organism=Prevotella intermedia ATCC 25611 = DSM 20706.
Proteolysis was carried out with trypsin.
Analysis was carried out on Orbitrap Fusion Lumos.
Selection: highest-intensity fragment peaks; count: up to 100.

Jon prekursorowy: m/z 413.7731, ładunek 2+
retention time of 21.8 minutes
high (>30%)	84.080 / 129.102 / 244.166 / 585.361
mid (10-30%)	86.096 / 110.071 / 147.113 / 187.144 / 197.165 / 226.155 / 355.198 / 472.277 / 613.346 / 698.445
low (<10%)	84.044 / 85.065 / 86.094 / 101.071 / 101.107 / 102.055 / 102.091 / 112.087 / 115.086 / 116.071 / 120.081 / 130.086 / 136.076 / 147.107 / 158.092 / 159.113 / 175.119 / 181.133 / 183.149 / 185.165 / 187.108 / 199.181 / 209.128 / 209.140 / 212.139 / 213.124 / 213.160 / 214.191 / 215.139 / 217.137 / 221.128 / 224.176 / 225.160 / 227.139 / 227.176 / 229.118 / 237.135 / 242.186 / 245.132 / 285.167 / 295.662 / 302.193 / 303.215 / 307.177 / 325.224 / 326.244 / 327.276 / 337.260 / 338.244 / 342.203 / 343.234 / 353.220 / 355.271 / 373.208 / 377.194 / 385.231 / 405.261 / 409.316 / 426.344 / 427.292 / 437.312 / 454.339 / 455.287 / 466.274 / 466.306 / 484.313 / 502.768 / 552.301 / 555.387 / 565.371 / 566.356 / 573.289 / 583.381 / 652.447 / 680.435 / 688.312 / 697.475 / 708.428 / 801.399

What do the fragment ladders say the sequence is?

Precursor m/z 413.7731 at 2+ works out to 825.532 Da neutral mass.

y series read C-terminus first; origin at water plus a proton (19.018):
y1 147.113: +128.095 = K
y2 244.166: +97.053 = P
y3 373.208: +129.042 = E
y4 472.277: +99.069 = V
y5 585.361: +113.084 = L/I
y6 698.445: +113.084 = L/I
Step from the last y ion to MH+: 128.09 = K

Take a proton (1.007) as the start and read the b series from the N-terminus:
b2 242.186: +241.179 = a gap consistent with K + L/I
b3 355.271: +113.085 = L/I
b4 454.339: +99.068 = V
b5 583.381: +129.042 = E
b6 680.435: +97.054 = P
Interval from the last b ion to the full peptide (MH+ less H2O): 128.09 = K

Matched to KILVEPK, 825.532 Da calc. The steps do not tell L from I, so the letters chosen there are not shown by the ladders.

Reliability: 99%
Peaks accounted for:
* 84.044 = imm. E-H2O
* 84.080 = imm. K-NH3
* 86.096 = imm. L/I
* 101.107 = a1
* 102.055 = imm. E
* 129.102 = y1-H2O
* 130.086 = y1-NH3
* 147.113 = y1
* 185.165 = internal LV-CO
* 199.181 = internal IL-CO
* 213.160 = internal LV
* 214.191 = a2
* 224.176 = b2-H2O
* 225.160 = b2-NH3
* 226.155 = y2-H2O
* 227.139 = y2-NH3
* 227.176 = internal IL
* 229.118 = internal VE
* 242.186 = b2
* 244.166 = y2
* 326.244 = internal ILV
* 327.276 = a3
* 337.260 = b3-H2O
* 338.244 = b3-NH3
* 342.203 = internal LVE
* 355.198 = y3-H2O
* 355.271 = b3
* 373.208 = y3
* 405.261 = precursor-NH3(2+)
* 426.344 = a4
* 437.312 = b4-NH3
* 454.339 = b4
* 455.287 = internal ILVE
* 472.277 = y4
* 555.387 = a5
* 565.371 = b5-H2O
* 566.356 = b5-NH3
* 583.381 = b5
* 585.361 = y5
* 680.435 = b6
* 698.445 = y6